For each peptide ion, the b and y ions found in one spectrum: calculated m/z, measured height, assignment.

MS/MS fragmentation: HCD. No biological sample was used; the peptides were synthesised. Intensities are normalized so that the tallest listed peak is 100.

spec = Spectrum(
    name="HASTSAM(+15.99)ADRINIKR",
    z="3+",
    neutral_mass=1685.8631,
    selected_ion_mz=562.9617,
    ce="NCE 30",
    data=[
    (175.119,32,"y1"),
    (209.103,89,"b2"),
    (296.135,5,"b3"),
    (400.267,21,"y6²⁺"),
    (696.375,11,"y12²⁺"),
    (739.891,100,"y13²⁺"),
    (756.883,11,"b14²⁺"),
    (775.409,68,"y14²⁺")
]
)

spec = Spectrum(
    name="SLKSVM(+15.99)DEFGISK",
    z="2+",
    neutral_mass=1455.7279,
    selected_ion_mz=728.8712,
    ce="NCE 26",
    data=[
    (147.113,12,"y1"),
    (201.123,7,"b2"),
    (234.145,36,"y2"),
    (329.218,8,"b3"),
    (404.250,10,"y4"),
    (416.250,10,"b4"),
    (551.319,11,"y5"),
    (628.813,100,"y11²⁺"),
    (680.361,10,"y6"),
    (685.355,6,"y12²⁺"),
    (777.381,7,"b7"),
    (795.388,9,"y7"),
    (942.424,11,"y8"),
    (1041.492,20,"y9"),
    (1053.492,5,"b9"),
    (1110.514,11,"b10"),
    (1128.524,56,"y10"),
    (1223.598,15,"b11"),
    (1256.619,9,"y11")
]
)

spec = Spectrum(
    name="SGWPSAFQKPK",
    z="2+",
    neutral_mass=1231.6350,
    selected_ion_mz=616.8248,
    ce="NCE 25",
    data=[
    (244.166,8,"y2"),
    (331.140,24,"b3"),
    (372.261,3,"y3"),
    (428.193,2,"b4"),
    (451.758,100,"y8²⁺"),
    (500.319,2,"y4"),
    (544.798,16,"y9²⁺"),
    (573.309,2,"y10²⁺"),
    (586.262,1,"b6"),
    (647.388,5,"y5"),
    (718.425,5,"y6"),
    (805.457,9,"y7"),
    (902.509,75,"y8"),
    (989.484,2,"b9")
]
)

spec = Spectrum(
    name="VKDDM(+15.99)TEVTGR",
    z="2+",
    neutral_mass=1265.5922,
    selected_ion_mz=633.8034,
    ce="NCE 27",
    data=[
    (175.119,4,"y1"),
    (228.171,34,"b2"),
    (232.140,8,"y2"),
    (333.188,15,"y3"),
    (343.198,12,"b3"),
    (432.257,11,"y4"),
    (458.225,14,"b4"),
    (561.299,8,"y5"),
    (584.269,78,"y10²⁺"),
    (605.260,3,"b5"),
    (662.347,14,"y6"),
    (706.308,2,"b6"),
    (809.382,18,"y7"),
    (835.350,5,"b7"),
    (924.409,19,"y8"),
    (934.419,7,"b8"),
    (1035.466,3,"b9"),
    (1039.436,100,"y9"),
    (1092.488,2,"b10"),
    (1167.531,2,"y10")
]
)

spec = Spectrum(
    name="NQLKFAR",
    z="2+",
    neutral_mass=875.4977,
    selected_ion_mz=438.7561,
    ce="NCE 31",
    data=[
    (175.119,18,"y1"),
    (243.109,41,"b2"),
    (246.156,16,"y2"),
    (261.163,2,"y4²⁺"),
    (317.705,5,"y5²⁺"),
    (356.193,9,"b3"),
    (381.735,4,"y6²⁺"),
    (393.224,65,"y3"),
    (521.319,75,"y4"),
    (631.356,3,"b5"),
    (634.404,100,"y5"),
    (702.393,2,"b6")
]
)

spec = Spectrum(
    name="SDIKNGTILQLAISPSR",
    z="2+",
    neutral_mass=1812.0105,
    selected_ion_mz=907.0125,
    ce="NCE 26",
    data=[
    (175.119,6,"y1"),
    (359.204,19,"y3"),
    (444.245,6,"b4"),
    (446.236,42,"y4"),
    (558.288,14,"b5"),
    (559.320,14,"y5"),
    (630.357,22,"y6"),
    (743.441,19,"y7"),
    (749.441,33,"y14²⁺"),
    (805.983,100,"y15²⁺"),
    (829.441,11,"b8"),
    (871.500,14,"y8"),
    (984.584,33,"y9"),
    (1070.584,6,"b10"),
    (1097.668,17,"y10"),
    (1183.668,6,"b11"),
    (1198.715,11,"y11"),
    (1254.705,6,"b12"),
    (1255.737,36,"y12"),
    (1367.789,6,"b13"),
    (1369.780,53,"y13"),
    (1454.821,11,"b14")
]
)

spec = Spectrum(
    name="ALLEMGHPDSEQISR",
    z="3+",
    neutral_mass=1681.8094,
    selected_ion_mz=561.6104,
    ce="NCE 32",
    data=[
    (175.119,6,"y1"),
    (185.128,41,"b2"),
    (262.151,4,"y2"),
    (298.213,5,"b3"),
    (375.235,3,"y3"),
    (427.255,1,"b4"),
    (466.228,8,"y8²⁺"),
    (503.294,6,"y4"),
    (526.247,3,"b10²⁺"),
    (534.757,16,"y9²⁺"),
    (563.268,12,"y10²⁺"),
    (628.788,39,"y11²⁺"),
    (632.336,2,"y5"),
    (693.309,39,"y12²⁺"),
    (719.368,14,"y6"),
    (749.851,82,"y13²⁺"),
    (806.393,5,"y14²⁺"),
    (834.395,5,"y7"),
    (931.448,100,"y8"),
    (1068.507,2,"y9"),
    (1125.528,5,"y10"),
    (1256.569,2,"y11")
]
)

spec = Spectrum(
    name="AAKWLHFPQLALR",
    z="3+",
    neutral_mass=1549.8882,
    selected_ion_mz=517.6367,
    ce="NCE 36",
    data=[
    (143.081,5,"b2"),
    (175.119,11,"y1"),
    (271.176,5,"b3"),
    (288.203,3,"y2"),
    (349.221,21,"y6²⁺"),
    (354.203,8,"b6²⁺"),
    (359.240,10,"y3"),
    (422.756,3,"y7²⁺"),
    (457.256,5,"b4"),
    (472.324,22,"y4"),
    (491.285,9,"y8²⁺"),
    (547.827,2,"y9²⁺"),
    (570.340,7,"b5"),
    (600.383,20,"y5"),
    (632.353,2,"b11²⁺"),
    (640.867,2,"y10²⁺"),
    (697.436,100,"y6"),
    (704.914,3,"y11²⁺"),
    (707.399,14,"b6"),
    (844.504,26,"y7"),
    (854.467,3,"b7"),
    (981.563,11,"y8"),
    (1094.647,3,"y9")
]
)

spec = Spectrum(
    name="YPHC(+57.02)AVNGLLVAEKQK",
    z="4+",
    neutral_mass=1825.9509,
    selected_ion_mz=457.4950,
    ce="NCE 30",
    data=[
    (147.113,18,"y1"),
    (261.123,2,"b2"),
    (275.171,14,"y2"),
    (279.610,9,"b4²⁺"),
    (302.177,7,"y5²⁺"),
    (315.129,10,"b5²⁺"),
    (351.711,18,"y6²⁺"),
    (364.663,1,"b6²⁺"),
    (398.182,7,"b3"),
    (403.266,21,"y3"),
    (408.253,23,"y7²⁺"),
    (450.195,7,"b8²⁺"),
    (464.795,7,"y8²⁺"),
    (493.306,20,"y9²⁺"),
    (506.737,2,"b9²⁺"),
    (522.952,5,"y14³⁺"),
    (532.309,24,"y4"),
    (550.327,25,"y10²⁺"),
    (555.303,10,"y15³⁺"),
    (558.213,11,"b4"),
    (599.861,2,"y11²⁺"),
    (603.346,100,"y5"),
    (629.250,37,"b5"),
    (702.414,77,"y6"),
    (715.395,2,"y13²⁺"),
    (728.318,11,"b6"),
    (815.499,45,"y7"),
    (899.383,18,"b8"),
    (928.583,2,"y8"),
    (1012.467,11,"b9")
]
)

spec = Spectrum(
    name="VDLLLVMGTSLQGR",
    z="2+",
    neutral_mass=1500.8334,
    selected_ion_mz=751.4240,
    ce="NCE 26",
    data=[
    (175.119,4,"y1"),
    (232.140,12,"y2"),
    (328.187,37,"b3"),
    (441.271,34,"b4"),
    (473.283,4,"y4"),
    (554.355,40,"b5"),
    (560.315,12,"y5"),
    (653.423,19,"b6"),
    (661.363,15,"y6"),
    (718.384,92,"y7"),
    (784.464,5,"b7"),
    (849.425,100,"y8"),
    (948.493,84,"y9"),
    (1061.577,43,"y10"),
    (1174.661,6,"y11")
]
)

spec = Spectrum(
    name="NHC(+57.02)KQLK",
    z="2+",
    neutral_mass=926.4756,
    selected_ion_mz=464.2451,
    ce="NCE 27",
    data=[
    (147.113,38,"y1"),
    (252.109,82,"b2"),
    (260.197,21,"y2"),
    (334.650,4,"b5²⁺"),
    (388.255,8,"y3"),
    (391.192,15,"b6²⁺"),
    (407.224,89,"y6²⁺"),
    (412.140,13,"b3"),
    (516.350,18,"y4"),
    (540.235,10,"b4"),
    (668.293,12,"b5"),
    (676.381,100,"y5"),
    (781.377,28,"b6"),
    (813.440,3,"y6")
]
)

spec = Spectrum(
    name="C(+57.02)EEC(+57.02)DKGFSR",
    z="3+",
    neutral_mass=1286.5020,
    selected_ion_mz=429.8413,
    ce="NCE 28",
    data=[
    (175.119,7,"y1"),
    (205.113,2,"y3²⁺"),
    (233.624,2,"y4²⁺"),
    (262.151,20,"y2"),
    (290.081,22,"b2"),
    (297.672,15,"y5²⁺"),
    (355.185,16,"y6²⁺"),
    (409.219,16,"y3"),
    (419.123,12,"b3"),
    (435.200,63,"y7²⁺"),
    (466.241,91,"y4"),
    (499.722,100,"y8²⁺"),
    (564.243,64,"y9²⁺"),
    (579.154,2,"b4"),
    (594.336,14,"y5"),
    (694.181,4,"b5"),
    (709.363,11,"y6"),
    (869.393,3,"y7")
]
)

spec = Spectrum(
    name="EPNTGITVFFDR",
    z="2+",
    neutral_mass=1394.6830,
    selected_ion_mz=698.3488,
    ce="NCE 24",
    data=[
    (175.119,6,"y1"),
    (227.103,2,"b2"),
    (290.146,10,"y2"),
    (341.146,1,"b3"),
    (437.214,21,"y3"),
    (442.193,2,"b4"),
    (499.215,2,"b5"),
    (528.280,1,"y9²⁺"),
    (584.283,60,"y4"),
    (612.299,3,"b6"),
    (633.828,10,"y11²⁺"),
    (683.351,25,"y5"),
    (784.399,100,"y6"),
    (897.483,18,"y7"),
    (954.504,43,"y8"),
    (1055.552,10,"y9"),
    (1169.595,5,"y10")
]
)

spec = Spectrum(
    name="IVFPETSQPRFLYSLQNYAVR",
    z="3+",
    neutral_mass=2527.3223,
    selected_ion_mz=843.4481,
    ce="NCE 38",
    data=[
    (175.119,45,"y1"),
    (213.160,86,"b2"),
    (274.187,5,"y2"),
    (345.224,7,"y3"),
    (360.228,2,"b3"),
    (508.288,7,"y4"),
    (622.331,14,"y5"),
    (750.389,15,"y6"),
    (774.403,2,"b7"),
    (813.941,27,"y13²⁺"),
    (863.473,9,"y7"),
    (877.970,7,"y14²⁺"),
    (921.487,21,"y15²⁺"),
    (950.505,22,"y8"),
    (972.010,62,"y16²⁺"),
    (1036.532,45,"y17²⁺"),
    (1085.058,100,"y18²⁺"),
    (1113.569,15,"y9"),
    (1158.592,34,"y19²⁺"),
    (1208.126,5,"y20²⁺"),
    (1226.653,7,"y10"),
    (1373.721,9,"y11")
]
)